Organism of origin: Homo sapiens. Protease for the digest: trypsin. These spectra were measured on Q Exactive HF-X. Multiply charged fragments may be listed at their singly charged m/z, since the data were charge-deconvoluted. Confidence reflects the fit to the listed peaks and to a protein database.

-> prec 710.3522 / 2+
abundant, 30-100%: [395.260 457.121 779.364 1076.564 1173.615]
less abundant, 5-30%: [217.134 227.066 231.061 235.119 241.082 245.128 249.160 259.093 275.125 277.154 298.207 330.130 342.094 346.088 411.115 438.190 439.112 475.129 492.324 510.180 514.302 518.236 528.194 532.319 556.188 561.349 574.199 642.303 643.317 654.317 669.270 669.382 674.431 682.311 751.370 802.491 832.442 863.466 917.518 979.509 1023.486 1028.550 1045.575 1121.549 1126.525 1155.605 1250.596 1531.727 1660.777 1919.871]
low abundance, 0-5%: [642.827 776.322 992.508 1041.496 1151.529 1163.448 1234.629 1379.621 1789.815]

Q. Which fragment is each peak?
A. y3 395.260, y4 492.324, b2 277.154, y5-H3PO4 561.349, y5-NH3 642.303, y6-H3PO4 674.431, y7-H3PO4 802.491, y8-H3PO4 917.518, y9-H3PO4 1045.575, y9-NH3 1126.525, a2 249.160

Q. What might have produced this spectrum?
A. {"YLQDQLS(+79.97)PLTR(+6.02)": "99%"}

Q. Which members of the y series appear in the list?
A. y3 and y4.

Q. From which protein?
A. TNFAIP3-interacting protein 1 (TNIP1, Q15025), residues 397 to 407.

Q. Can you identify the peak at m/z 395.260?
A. m/z 395.260 corresponds to y3, i.e. the last 3 residues (LTR), charge 1+.

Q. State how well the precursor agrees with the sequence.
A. That is an error of -0.3 ppm, since the calculated m/z is 710.3524.